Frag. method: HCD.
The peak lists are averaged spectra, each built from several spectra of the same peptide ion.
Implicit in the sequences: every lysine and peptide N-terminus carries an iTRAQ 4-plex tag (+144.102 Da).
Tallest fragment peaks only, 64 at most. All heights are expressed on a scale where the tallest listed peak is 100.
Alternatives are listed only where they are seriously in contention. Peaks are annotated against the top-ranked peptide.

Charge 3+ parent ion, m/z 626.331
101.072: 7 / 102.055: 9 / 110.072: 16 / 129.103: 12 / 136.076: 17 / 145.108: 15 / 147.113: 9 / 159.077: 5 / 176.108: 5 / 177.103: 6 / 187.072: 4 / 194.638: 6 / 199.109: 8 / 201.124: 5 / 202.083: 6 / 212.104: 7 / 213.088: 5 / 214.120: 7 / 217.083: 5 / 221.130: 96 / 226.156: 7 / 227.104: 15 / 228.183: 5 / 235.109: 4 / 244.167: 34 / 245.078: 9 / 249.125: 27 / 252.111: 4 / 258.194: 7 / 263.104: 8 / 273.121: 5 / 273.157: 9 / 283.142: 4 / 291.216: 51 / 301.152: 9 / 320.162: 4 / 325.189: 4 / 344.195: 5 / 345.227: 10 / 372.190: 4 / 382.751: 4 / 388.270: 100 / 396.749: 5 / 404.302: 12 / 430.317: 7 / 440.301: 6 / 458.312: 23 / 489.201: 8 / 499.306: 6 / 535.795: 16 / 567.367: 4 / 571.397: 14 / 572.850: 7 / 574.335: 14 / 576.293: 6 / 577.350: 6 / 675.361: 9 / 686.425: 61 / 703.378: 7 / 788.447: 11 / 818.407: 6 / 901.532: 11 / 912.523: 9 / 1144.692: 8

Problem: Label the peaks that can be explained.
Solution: {"y2": 388.270, "b5": 686.425, "y1": 291.216, "b3": 458.312, "whole tag": 145.108, "y4": 574.335, "b4": 571.397, "b2": 345.227, "b7": 912.523, "imm(E)": 102.055, "internal DPEF": 489.201, "a3": 430.317, "b1": 258.194, "y5": 703.378, "y2++": 194.638, "b3-H2O": 440.301, "y6": 818.407, "y3-H2O": 499.306}

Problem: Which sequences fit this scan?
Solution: ISILDPEFDEGEPK
How sure: 99%
Alternatives: none

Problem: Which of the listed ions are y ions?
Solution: y1, y2, y4, y5 and y6.

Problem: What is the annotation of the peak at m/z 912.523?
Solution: m/z 912.523 is labelled b7, which refers to the first 7 residues (ISILDPE), charge 1+.

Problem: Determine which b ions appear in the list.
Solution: b1, b2, b3, b4, b5 and b7.